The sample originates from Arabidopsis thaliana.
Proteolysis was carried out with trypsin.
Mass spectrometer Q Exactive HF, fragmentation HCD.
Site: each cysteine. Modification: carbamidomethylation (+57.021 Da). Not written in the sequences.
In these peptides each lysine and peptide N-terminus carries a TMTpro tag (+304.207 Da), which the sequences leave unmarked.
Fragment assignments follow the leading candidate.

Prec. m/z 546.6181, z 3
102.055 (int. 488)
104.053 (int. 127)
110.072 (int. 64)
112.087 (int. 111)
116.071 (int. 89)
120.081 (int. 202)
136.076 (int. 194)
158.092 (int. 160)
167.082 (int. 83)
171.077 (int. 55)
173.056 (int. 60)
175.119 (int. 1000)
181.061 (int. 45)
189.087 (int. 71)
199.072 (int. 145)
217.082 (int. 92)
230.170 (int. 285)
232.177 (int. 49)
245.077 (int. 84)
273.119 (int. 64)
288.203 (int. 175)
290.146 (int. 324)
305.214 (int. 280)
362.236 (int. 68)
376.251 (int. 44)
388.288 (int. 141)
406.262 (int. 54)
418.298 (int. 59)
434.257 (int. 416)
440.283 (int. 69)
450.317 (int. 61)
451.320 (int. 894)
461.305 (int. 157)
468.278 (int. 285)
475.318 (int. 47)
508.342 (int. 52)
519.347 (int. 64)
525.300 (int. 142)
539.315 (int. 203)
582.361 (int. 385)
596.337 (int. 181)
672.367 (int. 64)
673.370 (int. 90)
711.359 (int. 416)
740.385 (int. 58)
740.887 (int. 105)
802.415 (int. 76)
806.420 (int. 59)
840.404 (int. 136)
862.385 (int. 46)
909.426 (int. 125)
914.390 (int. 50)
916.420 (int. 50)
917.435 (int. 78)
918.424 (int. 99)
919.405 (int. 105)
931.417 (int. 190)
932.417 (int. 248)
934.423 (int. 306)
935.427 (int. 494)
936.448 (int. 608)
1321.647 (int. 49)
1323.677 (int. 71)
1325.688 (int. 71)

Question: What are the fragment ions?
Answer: 102.055: Imm-E; 104.053: Imm-M; 136.076: Imm-Y; 305.214: whole tag; 440.283: a1; 451.320: y1; 468.278: b1; 539.315: b2; 582.361: y2; 596.337: b3; 711.359: b4; 840.404: b5; 909.426: b6-H2O

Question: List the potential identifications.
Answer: YAGDESEMK [very strong, 99%]

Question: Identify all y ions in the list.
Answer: y1 and y2.

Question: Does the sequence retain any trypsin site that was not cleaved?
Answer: None present.

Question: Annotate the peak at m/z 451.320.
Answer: m/z 451.320 is labelled y1, which refers to the last residue (K), charge 1+.

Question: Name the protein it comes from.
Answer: Probable carotenoid cleavage dioxygenase 4, chloroplastic (CCD4, O49675), residues 385 to 393; it is shared, with other genes numbering 5.